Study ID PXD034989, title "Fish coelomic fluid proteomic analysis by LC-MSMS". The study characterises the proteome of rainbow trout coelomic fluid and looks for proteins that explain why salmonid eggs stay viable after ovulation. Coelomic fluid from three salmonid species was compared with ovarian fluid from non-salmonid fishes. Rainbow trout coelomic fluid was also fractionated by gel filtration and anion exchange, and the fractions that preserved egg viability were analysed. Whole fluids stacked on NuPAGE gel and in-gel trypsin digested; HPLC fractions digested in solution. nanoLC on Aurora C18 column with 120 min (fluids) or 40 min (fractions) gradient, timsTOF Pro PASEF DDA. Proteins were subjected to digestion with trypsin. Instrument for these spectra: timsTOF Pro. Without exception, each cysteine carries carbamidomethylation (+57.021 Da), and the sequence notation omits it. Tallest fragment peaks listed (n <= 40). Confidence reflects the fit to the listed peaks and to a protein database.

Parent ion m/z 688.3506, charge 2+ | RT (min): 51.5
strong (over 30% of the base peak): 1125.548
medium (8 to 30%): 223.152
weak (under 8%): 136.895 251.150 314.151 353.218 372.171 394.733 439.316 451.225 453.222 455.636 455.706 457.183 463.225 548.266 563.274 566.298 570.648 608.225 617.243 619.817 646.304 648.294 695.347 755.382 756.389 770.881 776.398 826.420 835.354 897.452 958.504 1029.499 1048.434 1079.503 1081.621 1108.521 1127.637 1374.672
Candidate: HIPMAAFQTGFR, 90%
Elemental formula: C63H94N18O15S
Mass error: -0.0 ppm
Share of listed intensity explained: 71%
Cleavages seen: 5 of 11
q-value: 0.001
Order not fixed by the main ion series: P3-M4, F7-R12
Identified fragments: y6 at 755.382, y7 at 826.420, y8 at 897.452, y10 at 1125.548, y10++ at 563.274, y11++ at 619.817, b2 at 251.150, y4-NH3 at 463.225, y10-NH3 at 1108.521, a2 at 223.152, internal-PMAAFQ at 646.304